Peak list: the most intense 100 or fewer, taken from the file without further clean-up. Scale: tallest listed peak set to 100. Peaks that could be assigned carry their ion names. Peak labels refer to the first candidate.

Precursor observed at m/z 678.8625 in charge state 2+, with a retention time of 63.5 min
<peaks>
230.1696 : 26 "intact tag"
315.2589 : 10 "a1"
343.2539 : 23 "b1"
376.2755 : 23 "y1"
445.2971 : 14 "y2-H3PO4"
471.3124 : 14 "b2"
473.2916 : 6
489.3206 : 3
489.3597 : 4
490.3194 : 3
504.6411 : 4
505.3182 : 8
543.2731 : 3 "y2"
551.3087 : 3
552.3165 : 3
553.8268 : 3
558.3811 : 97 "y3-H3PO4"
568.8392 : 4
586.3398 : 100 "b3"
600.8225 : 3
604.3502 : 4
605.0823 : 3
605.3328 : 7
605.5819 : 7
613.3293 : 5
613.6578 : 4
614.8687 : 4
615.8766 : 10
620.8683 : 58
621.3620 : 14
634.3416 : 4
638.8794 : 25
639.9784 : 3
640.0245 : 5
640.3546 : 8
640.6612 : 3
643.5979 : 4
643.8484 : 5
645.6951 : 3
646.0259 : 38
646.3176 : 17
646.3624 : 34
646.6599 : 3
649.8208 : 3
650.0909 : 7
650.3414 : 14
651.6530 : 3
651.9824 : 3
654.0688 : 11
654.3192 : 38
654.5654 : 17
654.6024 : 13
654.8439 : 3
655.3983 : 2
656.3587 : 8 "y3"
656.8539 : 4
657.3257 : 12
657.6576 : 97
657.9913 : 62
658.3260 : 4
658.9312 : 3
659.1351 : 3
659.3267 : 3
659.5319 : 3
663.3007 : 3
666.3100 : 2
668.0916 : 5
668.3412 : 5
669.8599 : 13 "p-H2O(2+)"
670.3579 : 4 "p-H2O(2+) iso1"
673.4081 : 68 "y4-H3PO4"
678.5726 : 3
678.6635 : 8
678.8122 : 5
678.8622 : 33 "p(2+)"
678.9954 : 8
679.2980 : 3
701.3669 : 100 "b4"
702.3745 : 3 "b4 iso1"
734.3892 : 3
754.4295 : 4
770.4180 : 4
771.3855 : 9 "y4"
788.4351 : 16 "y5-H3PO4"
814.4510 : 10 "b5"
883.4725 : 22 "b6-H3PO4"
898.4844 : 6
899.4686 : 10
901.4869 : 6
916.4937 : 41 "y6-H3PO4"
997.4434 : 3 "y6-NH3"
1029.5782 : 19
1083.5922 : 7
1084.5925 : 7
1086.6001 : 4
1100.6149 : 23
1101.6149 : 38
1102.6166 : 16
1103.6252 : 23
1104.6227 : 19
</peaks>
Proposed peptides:
- (tmt)-IQDDIS(ph)K(tmt) 99%
Elemental formula: C50[13C]8H100N11[15N]2O21P
Theoretical neutral mass: 1355.7103 Da
Precursor error: +0.1 ppm
Matched intensity: 43%
Protein's organism: Plasmodium falciparum

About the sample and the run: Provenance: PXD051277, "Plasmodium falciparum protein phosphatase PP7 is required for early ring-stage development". The material is from Plasmodium falciparum 3D7. Conditions of this sample: strain: 3D7 DiCre PP7-HA:loxP; material: schizonts (saponin-lysed parasite pellet); medium: RPMI 1640 with Albumax II in human erythrocytes; extract: SMOAC phosphopeptide enrichment, basic reversed-phase fractionation; tmt channels: vehicle (DMSO) vs rapamycin-induced PP7 disruption, 5 each; fraction: fraction 4. The digest was prepared with trypsin. The instrument in this experiment was Orbitrap Eclipse; ions were fragmented by CID.